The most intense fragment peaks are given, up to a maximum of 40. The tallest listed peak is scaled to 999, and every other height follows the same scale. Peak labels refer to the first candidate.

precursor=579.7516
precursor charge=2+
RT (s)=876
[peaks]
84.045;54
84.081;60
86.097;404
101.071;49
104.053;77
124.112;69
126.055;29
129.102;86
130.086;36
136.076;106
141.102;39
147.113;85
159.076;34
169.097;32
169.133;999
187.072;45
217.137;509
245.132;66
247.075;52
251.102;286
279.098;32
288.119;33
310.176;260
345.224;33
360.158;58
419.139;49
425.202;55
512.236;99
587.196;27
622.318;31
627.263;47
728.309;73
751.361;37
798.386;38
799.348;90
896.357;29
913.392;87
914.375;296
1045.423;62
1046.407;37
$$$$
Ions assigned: 84.081: imm. K-NH3; 86.097: imm. L/I; 104.053: imm. M; 129.102: y1-H2O; 130.086: y1-NH3; 136.076: imm. Y; 147.113: y1; 159.076: DA-CO internal; 187.072: DA internal; 217.137: a2; 245.132: b2; 247.075: MD internal; 251.102: DY-CO internal; 279.098: DY internal; 288.119: DAT internal; 310.176: y2; 360.158: b3; 419.139: TN(deam)SD internal; 425.202: y3; 512.236: y4; 627.263: y5; 728.309: y6; 799.348: y7; 896.357: y8-H2O; 914.375: y8; 1045.423: y9
Likeliest peptide: LMDATN(deam)SDYK, 99%
Chemical formula: C48H75N11O20S
Mass error: -2.1 ppm
Bonds covered: 9 of 9
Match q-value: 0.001
Protein's organism: Drosophila melanogaster
Residues whose order the peaks leave open: none

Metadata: Taxonomy: Drosophila melanogaster. Proteins were cut into peptides with trypsin. Fragmentation by HCD; spectra measured on Q Exactive.